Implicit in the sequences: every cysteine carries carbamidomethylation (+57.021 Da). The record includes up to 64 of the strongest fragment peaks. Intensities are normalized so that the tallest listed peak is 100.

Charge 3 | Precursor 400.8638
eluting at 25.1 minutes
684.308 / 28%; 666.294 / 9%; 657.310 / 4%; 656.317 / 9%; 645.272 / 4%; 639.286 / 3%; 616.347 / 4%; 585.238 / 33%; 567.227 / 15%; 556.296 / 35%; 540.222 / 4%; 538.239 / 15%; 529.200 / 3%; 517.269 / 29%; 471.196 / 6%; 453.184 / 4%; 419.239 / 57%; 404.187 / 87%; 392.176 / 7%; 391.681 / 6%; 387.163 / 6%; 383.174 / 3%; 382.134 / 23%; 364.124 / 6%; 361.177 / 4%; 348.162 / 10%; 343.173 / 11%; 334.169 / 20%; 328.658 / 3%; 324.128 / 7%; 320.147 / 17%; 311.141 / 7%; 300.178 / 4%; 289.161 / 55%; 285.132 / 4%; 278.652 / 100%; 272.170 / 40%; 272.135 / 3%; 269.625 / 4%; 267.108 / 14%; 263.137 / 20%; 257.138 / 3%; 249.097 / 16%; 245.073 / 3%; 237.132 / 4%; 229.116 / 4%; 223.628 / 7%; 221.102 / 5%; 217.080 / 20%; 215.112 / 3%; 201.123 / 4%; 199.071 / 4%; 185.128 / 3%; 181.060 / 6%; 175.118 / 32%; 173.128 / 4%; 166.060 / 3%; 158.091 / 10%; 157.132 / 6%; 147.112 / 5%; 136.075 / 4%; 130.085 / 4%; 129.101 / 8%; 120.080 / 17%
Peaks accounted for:
175.12: y1
289.16: y3
404.19: y4
517.27: y5
267.11: b2
324.13: b3
471.20: b4
585.24: b5
684.31: b6
158.09: y1-NH3
215.11: y2-NH3
272.14: y3-NH3
387.16: y4-NH3
249.10: b2-H2O
453.18: b4-H2O
567.23: b5-H2O
666.29: b6-H2O
201.12: internal ID-CO
229.12: internal ID
120.08: imm. F
Interpretation: EHGFNVIDGGR - high, 99%
Modified residues: none | Chemical formula: C51H77N17O17 | Theoretical neutral mass: 1199.5683 Da | Precursor mass error: +1.0 ppm | Intensity explained: 42% | Bonds covered: 8 of 10 | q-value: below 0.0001 | Source protein: MoaB/Mog domain-containing protein (moc-1, G5EGH2) | Precursor neutral mass: 1199.570 Da

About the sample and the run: Biological source: Caenorhabditis elegans. The sample: material: embryos; treatment: heat stress (26 °C); extract: GFP-Trap immunoprecipitation. Proteins were proteolysed with trypsin. Instrument: Orbitrap Exploris 480; fragmentation: HCD.